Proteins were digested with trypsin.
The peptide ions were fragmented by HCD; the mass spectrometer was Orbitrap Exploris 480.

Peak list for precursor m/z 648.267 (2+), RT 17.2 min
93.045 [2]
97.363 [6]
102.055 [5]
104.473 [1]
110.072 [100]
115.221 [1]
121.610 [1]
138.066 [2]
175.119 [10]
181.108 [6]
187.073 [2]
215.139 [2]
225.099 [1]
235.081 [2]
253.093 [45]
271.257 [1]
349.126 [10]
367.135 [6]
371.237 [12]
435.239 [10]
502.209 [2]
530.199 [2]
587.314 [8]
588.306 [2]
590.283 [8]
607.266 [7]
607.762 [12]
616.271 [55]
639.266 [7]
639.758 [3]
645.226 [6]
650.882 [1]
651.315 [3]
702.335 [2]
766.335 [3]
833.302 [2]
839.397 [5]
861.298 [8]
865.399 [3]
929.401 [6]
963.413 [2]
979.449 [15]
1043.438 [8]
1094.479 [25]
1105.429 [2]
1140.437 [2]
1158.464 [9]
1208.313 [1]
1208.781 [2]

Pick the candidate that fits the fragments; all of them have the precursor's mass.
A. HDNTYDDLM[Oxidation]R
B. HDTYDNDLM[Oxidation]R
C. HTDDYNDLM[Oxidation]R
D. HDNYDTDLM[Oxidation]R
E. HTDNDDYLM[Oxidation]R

Best fit: D
The b and y ions that match come to 8 for A, 6 for B, 4 for C, 12 for D and 4 for E.

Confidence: very high
Assigned peaks:
m/z 175.119: y_1
m/z 435.239: y_3
m/z 651.315: y_5
m/z 766.335: y_6
m/z 929.401: y_7
m/z 1043.438: y_8
m/z 1158.464: y_9
m/z 253.093: b_2
m/z 367.135: b_3
m/z 530.199: b_4
m/z 645.226: b_5
m/z 861.298: b_7
m/z 371.237: y_3-CH4SO
m/z 587.314: y_5-CH4SO
m/z 865.399: y_7-CH4SO
m/z 979.449: y_8-CH4SO
m/z 1094.479: y_9-CH4SO
m/z 235.081: b_2-H2O
m/z 349.126: b_3-H2O
m/z 225.099: a_2
m/z 833.302: a_7
m/z 616.271: precursor-CH4SO++
m/z 639.266: precursor-H2O++
m/z 639.758: precursor-NH3++
m/z 110.072: imm(H)